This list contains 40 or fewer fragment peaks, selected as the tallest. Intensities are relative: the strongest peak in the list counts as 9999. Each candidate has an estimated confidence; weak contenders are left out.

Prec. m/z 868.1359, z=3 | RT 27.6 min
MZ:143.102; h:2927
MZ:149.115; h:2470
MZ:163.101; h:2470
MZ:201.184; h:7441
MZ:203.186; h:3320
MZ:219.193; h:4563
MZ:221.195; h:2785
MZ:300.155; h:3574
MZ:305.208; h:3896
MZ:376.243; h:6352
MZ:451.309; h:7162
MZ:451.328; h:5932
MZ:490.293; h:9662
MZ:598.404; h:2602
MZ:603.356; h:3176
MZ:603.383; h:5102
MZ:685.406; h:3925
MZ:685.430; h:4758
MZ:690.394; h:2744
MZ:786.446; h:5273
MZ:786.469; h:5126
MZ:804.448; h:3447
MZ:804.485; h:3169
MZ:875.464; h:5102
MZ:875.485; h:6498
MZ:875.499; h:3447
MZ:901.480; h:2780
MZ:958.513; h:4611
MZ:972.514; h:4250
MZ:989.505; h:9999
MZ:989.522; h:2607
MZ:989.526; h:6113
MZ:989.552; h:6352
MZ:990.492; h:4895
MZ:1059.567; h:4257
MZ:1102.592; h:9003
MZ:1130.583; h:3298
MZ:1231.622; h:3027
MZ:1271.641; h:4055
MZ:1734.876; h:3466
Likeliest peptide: (itraq8)-ANLSNANLEGALATGN(deam)TSFK(itraq8), 99%
Chemical formula: C98[13C]14H184N30[15N]2O38
Monoisotopic mass: 2601.3860 Da
Precursor error: -0.0 ppm
Intensity explained: 46%
Stretches of unproven order: S4-N5, L8-L12, S18-F19
Identified fragments: b2 at 490.293; y1 at 451.309; b6 at 875.485; b1 at 376.243; b7 at 989.526; b5-18 at 786.446; y4 at 786.469; b3 at 603.383; y3 at 685.430; y6 at 958.513; y7 at 1059.567; b7-17 at 972.514; b10-17 at 1271.641; int(LEG) at 300.155; b5 at 804.448; y8 at 1130.583; y5 at 901.480

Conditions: Species of origin: Arachis hypogaea. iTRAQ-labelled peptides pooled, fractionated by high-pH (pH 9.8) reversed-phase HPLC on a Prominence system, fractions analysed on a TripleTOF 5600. Sample details: run type: fraction series; material: shell; extract: high-pH reversed-phase peptide fraction; itraq channels: mixed treatment conditions. Protein digestion was performed with trypsin. For these measurements the instrument was TripleTOF 5600.